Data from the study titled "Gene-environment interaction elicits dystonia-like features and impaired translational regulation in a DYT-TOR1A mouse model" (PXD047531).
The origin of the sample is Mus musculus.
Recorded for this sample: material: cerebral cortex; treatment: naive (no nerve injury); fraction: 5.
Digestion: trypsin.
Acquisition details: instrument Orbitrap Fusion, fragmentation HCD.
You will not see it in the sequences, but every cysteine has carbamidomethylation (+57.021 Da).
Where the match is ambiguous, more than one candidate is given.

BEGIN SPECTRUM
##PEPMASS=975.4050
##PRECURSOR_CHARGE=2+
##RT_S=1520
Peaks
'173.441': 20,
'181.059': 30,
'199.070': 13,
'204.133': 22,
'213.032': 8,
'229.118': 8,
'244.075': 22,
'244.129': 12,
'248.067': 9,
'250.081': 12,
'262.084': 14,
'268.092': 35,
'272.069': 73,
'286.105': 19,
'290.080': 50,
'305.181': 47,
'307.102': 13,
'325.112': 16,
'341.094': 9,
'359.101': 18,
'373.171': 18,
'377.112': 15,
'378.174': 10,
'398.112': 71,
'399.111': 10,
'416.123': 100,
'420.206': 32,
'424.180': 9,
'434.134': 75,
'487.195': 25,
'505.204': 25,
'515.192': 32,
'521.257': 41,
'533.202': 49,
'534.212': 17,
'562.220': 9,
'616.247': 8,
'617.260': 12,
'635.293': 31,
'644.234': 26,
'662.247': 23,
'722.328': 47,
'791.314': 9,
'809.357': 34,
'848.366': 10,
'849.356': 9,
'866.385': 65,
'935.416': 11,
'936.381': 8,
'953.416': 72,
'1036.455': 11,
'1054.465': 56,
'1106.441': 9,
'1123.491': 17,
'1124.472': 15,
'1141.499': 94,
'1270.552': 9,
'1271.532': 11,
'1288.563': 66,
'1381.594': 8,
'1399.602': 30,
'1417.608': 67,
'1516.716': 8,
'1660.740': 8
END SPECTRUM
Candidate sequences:
* [Acetyl]-SCSGVEFSTSGSSNTDTGK	highly likely
Modifications: acetylation on the N-terminus; Formula: C76H120N22O36S; Theoretical neutral mass: 1948.7956 Da; Matched intensity: 77%; Cleavages seen: 16 of 18; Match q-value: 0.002; Residues whose order the peaks leave open: S1-C2, G18-K19
Ions assigned: 204.13 -> y2 +GK, 305.18 -> y3 +T, 420.21 -> y4 +D, 521.26 -> y5 +T, 635.29 -> y6 +N, 722.33 -> y7 +S, 809.36 -> y8 +S, 866.39 -> y9 +G, 953.42 -> y10 +S, 1054.47 -> y11 +T, 1141.50 -> y12 +S, 1288.56 -> y13 +F, 1417.61 -> y14 +E, 1660.74 -> y17 +SGV, 290.08 -> b2 +[Acetyl]-SC, 377.11 -> b3 +S, 434.13 -> b4 +G, 533.20 -> b5 +V, 662.25 -> b6 +E, 848.37 -> y9-H2O, 849.36 -> y9-NH3, 936.38 -> y10-NH3, 1036.46 -> y11-H2O, 1123.49 -> y12-H2O, 1124.47 -> y12-NH3, 1270.55 -> y13-H2O, 1271.53 -> y13-NH3, 1399.60 -> y14-H2O, 272.07 -> b2-H2O, 359.10 -> b3-H2O, 416.12 -> b4-H2O, 515.19 -> b5-H2O, 644.23 -> b6-H2O, 262.08 -> a2, 505.20 -> a5, 229.12 -> internal VE, 244.13 -> internal SGV, 248.07 -> internal CS, 373.17 -> internal SGVE